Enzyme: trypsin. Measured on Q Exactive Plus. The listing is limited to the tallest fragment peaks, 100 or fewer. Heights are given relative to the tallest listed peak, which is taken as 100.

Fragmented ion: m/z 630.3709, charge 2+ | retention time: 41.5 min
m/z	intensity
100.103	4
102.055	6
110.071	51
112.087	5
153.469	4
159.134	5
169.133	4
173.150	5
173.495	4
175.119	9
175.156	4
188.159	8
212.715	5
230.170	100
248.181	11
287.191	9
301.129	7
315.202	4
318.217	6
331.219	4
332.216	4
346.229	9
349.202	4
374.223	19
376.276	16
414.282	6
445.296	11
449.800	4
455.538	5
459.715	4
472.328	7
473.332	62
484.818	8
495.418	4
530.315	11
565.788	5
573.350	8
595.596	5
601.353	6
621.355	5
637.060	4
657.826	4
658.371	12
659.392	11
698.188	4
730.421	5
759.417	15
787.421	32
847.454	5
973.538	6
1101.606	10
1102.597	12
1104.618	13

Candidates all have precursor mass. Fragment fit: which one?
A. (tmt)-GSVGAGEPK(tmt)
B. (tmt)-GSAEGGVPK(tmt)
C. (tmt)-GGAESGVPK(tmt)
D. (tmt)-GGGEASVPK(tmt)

Answer: A
Matched b and y ion counts: 11 for A, 6 for B, 5 for C and 5 for D.

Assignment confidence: very high
What each peak is: intact tag (230.170), y2 (473.332), b7 (787.421), b2 (374.223), y1 (376.276), a7 (759.417), b6 (658.371), a3 (445.296), b4 (530.315), y4 (659.392), b1 (287.191), a2 (346.229), immonium E (102.055), b5 (601.353), y8 (973.538), y5 (730.421), parent-H2O++ (621.355)